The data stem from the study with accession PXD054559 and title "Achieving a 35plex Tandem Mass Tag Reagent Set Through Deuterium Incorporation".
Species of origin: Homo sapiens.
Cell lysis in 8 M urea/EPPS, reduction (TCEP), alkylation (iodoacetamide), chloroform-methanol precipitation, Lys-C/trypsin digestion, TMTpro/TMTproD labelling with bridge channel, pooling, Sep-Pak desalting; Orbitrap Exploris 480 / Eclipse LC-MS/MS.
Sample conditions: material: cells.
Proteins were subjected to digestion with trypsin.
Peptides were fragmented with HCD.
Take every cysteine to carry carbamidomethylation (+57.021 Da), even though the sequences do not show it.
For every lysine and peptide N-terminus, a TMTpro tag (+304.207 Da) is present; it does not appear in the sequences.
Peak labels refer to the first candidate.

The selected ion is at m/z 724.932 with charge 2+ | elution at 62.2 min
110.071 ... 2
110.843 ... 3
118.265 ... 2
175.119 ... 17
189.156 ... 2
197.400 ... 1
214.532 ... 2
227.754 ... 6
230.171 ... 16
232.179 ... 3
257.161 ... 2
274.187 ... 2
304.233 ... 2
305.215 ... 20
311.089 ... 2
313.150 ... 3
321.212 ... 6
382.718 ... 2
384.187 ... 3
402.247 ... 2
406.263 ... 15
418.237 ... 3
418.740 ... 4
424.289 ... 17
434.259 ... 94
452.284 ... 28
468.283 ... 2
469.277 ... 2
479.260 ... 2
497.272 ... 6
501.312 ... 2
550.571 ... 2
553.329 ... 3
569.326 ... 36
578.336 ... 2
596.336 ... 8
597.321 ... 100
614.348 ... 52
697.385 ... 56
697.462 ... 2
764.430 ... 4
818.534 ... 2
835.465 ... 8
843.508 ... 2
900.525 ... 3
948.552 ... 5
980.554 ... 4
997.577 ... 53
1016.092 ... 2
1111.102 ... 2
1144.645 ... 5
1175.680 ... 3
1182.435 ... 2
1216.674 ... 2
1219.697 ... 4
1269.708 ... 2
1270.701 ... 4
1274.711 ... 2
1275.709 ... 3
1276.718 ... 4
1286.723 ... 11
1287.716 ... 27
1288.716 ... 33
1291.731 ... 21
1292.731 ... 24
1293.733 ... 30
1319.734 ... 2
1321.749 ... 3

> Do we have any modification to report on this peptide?
No, nothing to report.

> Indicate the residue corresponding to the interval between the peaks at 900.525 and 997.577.
Difference 97.052, in line with proline (P) (residue mass 97.053).

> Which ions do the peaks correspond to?
- 175.119: y1
- 257.161: y2-NH3
- 274.187: y2
- 305.215: whole tag
- 402.247: y4
- 424.289: a1
- 452.284: b1
- 501.312: y5
- 764.430: b5
- 835.465: b6
- 843.508: y9
- 900.525: y10
- 948.552: b7
- 980.554: y11-NH3
- 997.577: y11
- 1175.680: b10

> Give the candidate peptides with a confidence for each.
FPGSAALVGAVR
Confidence: 0.99

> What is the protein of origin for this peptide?
Death-inducer obliterator 1 (DIDO1, Q9BTC0), residues 628 to 639.

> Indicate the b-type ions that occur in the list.
b1, b5, b6, b7 and b10.

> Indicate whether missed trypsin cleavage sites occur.
None.